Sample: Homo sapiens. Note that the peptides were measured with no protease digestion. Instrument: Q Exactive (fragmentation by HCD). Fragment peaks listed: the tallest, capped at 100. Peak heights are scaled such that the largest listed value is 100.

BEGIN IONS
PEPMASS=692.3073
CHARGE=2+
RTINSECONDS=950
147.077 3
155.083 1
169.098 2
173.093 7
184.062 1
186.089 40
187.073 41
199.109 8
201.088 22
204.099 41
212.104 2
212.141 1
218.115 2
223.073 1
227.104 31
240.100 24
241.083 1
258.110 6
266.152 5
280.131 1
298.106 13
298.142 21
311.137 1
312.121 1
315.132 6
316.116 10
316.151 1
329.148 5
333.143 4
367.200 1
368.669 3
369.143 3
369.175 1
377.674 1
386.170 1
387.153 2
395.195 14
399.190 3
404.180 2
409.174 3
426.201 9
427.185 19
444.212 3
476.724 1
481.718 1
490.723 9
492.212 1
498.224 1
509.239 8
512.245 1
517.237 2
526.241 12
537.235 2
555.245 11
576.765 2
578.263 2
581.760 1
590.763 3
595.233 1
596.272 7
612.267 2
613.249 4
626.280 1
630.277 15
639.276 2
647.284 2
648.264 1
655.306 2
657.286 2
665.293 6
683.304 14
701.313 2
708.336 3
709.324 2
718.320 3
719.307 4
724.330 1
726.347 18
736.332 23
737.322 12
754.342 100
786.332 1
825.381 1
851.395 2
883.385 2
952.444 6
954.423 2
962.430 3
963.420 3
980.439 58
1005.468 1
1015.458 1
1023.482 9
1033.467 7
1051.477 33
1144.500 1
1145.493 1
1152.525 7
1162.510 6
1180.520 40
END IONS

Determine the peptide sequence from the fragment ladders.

Taking the precursor at m/z 692.3073 with its charge of 2+, we get a neutral mass of 1382.600 Da.

y ladder, starting at 19.018 for water plus a proton, read from the C-terminus:
y2 204.099: +185.081 = perhaps A + N, or G + Q (order unknown)
y3 333.143: +129.044 = E
y4 404.180: +71.037 = A
y6 630.277: +226.097 = perhaps E + P (order unknown)
y7 701.313: +71.036 = A
How far from the last y ion to MH+? 682.29 = a gap that this step does not resolve

b series (read from the N-terminus; start 1.007, a proton):
b? 266.152: +265.145 = perhaps H + K (order unknown)
b? 395.195: +129.043 = E
b? 509.239: +114.044 = N
b? 596.272: +87.033 = S
b? 683.304: +87.032 = S
b? 754.342: +71.038 = A
b? 851.395: +97.053 = P
b? 980.439: +129.044 = E
b? 1051.477: +71.038 = A
b? 1180.520: +129.043 = E
From the last b ion to the whole peptide (MH+, less water): 185.08 = perhaps A + N, or G + Q (order unknown)

Reading, N- to C-terminus: <265.145>ENSSAPEAE<185.081> (unresolved stretches are given as masses).

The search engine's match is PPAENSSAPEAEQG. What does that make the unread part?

265.145: PPA, 265.143 by calculation
185.081: QG, 185.080 by calculation
Whole peptide: calculated 1382.595 Da, measured 1382.600.

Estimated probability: 99%
Fragment annotation: {"internal PA": 169.098, "internal AE-CO": 173.093, "y2-H2O": 186.089, "y2-NH3": 187.073, "internal PE-CO": 199.109, "internal AE": 201.088, "y2": 204.099, "internal PE": 227.104, "internal EQ-H2O": 240.100, "internal EQ": 258.110, "b3": 266.152, "internal PAE-H2O": 280.131, "internal PAE": 298.142, "internal AEQ-H2O": 311.137, "y3-H2O": 315.132, "y3-NH3": 316.116, "internal AEQ": 329.148, "y3": 333.143, "a4": 367.200, "y4-H2O": 386.170, "y4-NH3": 387.153, "b4": 395.195, "y4": 404.180, "internal PEAE": 427.185, "b5-NH3": 492.212, "b5": 509.239, "internal PEAEQ": 555.245, "b6-H2O": 578.263, "b6": 596.272, "y6-H2O": 612.267, "y6-NH3": 613.249, "y6": 630.277, "a7": 655.306, "b7-H2O": 665.293, "b7": 683.304, "y7": 701.313, "a8": 726.347, "b8-H2O": 736.332, "b8-NH3": 737.322, "b8": 754.342, "b9": 851.395, "a10": 952.444, "b10-H2O": 962.430, "b10-NH3": 963.420, "b10": 980.439, "a11": 1023.482, "b11-H2O": 1033.467, "b11": 1051.477, "a12": 1152.525, "b12-H2O": 1162.510, "b12": 1180.520}